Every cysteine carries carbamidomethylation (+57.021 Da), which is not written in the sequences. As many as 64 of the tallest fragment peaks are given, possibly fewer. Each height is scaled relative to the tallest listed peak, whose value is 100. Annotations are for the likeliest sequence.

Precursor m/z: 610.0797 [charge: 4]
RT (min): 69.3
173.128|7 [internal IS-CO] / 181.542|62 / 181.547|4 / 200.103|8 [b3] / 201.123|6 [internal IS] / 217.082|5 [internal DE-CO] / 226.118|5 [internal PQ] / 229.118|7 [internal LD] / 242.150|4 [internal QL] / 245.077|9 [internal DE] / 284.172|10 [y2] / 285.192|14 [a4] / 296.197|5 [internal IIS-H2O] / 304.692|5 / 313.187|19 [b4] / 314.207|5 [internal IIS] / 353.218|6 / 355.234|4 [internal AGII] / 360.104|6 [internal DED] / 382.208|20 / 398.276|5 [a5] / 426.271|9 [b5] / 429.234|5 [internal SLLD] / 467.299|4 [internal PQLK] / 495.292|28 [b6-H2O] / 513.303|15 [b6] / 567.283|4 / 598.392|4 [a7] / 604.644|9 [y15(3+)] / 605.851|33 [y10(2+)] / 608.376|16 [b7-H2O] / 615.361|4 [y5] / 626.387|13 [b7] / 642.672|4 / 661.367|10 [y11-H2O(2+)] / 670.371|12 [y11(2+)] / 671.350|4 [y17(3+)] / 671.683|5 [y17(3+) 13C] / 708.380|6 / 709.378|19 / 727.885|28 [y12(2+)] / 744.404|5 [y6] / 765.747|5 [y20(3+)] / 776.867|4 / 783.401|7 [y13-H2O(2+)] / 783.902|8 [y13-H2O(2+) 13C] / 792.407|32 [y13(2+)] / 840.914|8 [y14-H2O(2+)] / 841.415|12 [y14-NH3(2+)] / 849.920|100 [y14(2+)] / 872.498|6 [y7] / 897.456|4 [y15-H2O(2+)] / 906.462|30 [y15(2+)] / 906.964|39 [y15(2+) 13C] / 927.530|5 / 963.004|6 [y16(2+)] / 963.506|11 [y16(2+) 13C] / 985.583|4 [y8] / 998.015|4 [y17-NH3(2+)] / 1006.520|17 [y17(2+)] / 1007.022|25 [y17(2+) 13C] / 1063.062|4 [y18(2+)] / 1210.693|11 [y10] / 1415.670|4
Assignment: AAGIISLLDEDEPQLKEFALHK (near certain)
Chemical formula: C110H177N27O35
Monoisotopic mass: 2436.2900 Da
Precursor error: -0.1 ppm
Share of listed intensity explained: 82%
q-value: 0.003
Cleavage: one end was not made by the enzyme

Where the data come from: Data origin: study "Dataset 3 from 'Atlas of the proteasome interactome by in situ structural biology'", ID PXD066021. Organism of origin: Homo sapiens. Proteasomes in HCT116 cells with a biotin-tagged RPN11 subunit were crosslinked in situ with SDA and UV light. Crosslinked proteasomes were pulled down and analysed by crosslinking mass spectrometry to map interactions. Crosslinked peptides were enriched by size-exclusion and strong cation exchange fractionation. Conditions of this sample: strain: HCT116; material: cells; genotype: RPN11 biotin-TEV tagged knock-in; treatment: in situ SDA UV crosslinking. Protease: trypsin. Note that the instrument was Orbitrap Eclipse.